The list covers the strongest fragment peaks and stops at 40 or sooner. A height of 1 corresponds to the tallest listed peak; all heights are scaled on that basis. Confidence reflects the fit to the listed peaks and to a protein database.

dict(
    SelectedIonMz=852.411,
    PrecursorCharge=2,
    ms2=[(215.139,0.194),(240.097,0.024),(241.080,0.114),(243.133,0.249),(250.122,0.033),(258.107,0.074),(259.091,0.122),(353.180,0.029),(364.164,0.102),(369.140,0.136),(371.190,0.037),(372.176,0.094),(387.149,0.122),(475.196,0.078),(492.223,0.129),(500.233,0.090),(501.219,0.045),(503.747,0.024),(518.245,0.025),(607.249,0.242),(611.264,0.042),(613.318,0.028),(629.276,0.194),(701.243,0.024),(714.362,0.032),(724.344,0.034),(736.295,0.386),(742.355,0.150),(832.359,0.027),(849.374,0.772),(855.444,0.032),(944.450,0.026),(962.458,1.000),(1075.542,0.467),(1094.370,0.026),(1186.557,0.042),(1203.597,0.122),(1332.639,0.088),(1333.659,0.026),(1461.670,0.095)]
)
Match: LEEEQIILEDQNCK
Match confidence: very high, 99%
Mods: none
Elemental formula: C71H118N18O28S
Bond coverage: 11 of 13
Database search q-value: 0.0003
Source protein: Myosin-9 (MYH9, P35579)
Taxon: Homo sapiens
Interpreted peaks: y8 (962.458), y7 (849.374), y9 (1075.542), y6 (736.295), b2 (243.133), y5 (607.249), b5 (629.276), a2 (215.139), b6 (742.355), int(EEQ-H2O) (369.140), y4 (492.223), int(EE) (259.091), y10 (1203.597), int(EEQ) (387.149), int(EE-H2O) (241.080), y3 (364.164), b3 (372.176), int(EEQI) (500.233), y11 (1332.639), y4-NH3 (475.196), int(EQ) (258.107), b4 (501.219), b5-H2O (611.264), int(EQI) (371.190), b6-H2O (724.344), y2 (250.122), b7 (855.444), a6 (714.362), int(EQI-H2O) (353.180), y8-H2O (944.450), int(EQ-H2O) (240.097)

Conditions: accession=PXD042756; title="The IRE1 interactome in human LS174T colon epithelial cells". The sample is from Homo sapiens. Sample details: strain: LS174T; material: colon epithelial cell line. Protease used: trypsin. Analysis was carried out on Q Exactive. Multiply charged fragments may be listed at their singly charged m/z, since the data were charge-deconvoluted.